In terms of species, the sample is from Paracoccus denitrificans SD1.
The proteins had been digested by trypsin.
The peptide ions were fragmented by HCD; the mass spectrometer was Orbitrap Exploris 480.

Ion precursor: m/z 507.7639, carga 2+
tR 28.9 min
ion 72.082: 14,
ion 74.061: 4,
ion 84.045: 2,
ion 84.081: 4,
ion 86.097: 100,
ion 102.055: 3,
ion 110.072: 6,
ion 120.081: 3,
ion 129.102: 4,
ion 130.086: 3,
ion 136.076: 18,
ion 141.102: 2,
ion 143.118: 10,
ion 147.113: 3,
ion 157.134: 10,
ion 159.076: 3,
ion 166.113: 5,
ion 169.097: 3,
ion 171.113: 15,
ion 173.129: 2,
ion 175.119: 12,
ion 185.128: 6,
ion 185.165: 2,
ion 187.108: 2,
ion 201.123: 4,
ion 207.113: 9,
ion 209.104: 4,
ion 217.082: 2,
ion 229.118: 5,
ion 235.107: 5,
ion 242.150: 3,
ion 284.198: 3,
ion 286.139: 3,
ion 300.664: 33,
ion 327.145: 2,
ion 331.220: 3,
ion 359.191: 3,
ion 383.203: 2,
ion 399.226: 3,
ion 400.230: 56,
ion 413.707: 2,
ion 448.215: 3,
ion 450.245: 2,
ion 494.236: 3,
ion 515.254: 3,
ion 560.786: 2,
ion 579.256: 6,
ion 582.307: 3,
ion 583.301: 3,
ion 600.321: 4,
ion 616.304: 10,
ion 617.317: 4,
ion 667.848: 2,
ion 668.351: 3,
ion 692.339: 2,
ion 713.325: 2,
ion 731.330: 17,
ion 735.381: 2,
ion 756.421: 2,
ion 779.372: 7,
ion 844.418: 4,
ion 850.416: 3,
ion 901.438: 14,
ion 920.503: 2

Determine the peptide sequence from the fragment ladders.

The precursor ion at m/z 507.7639 carries charge 2+, so its neutral mass is 1013.513 Da.

Starting from water plus a proton (19.018), the y series reads from the C-terminus:
y1 175.119: +156.101 = R
y 400.230: +225.111 = a gap that could be P + Q
y 515.254: +115.024 = D
y 616.304: +101.050 = T
y 731.330: +115.026 = D
y 844.418: +113.088 = L/I
y 901.438: +57.020 = G
Spacing between the final y ion and MH+: 113.08 = L/I

b series from the N-terminal end, starting value H+ (1.007):
b2 171.113: +170.106 = a gap that could be A + V, or G + L/I
b3 284.198: +113.085 = L/I
b4 399.226: +115.028 = D

These steps get as far as LGLDTD<225.111>R, leaving the gaps open. Read L as L or I.

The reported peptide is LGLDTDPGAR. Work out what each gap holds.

225.111 = PGA (calculated 225.111)
The whole peptide comes to 1013.514 Da, against 1013.513 measured.

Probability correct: 99%
Matched peaks: 74.061 -> imm T | 86.097 -> imm L/I | 143.118 -> a2+ | 171.113 -> b2+ | 175.119 -> y1+ | 201.123 -> internal-LD-CO | 217.082 -> internal-DT | 229.118 -> internal-LD | 284.198 -> b3+ | 286.139 -> internal-GLD | 383.203 -> y4-NH3+ | 399.226 -> b4+ | 400.230 -> y4+ | 413.707 -> y8-H2O++ | 515.254 -> y5+ | 616.304 -> y6+ | 713.325 -> y7-H2O+ | 731.330 -> y7+ | 844.418 -> y8+ | 901.438 -> y9+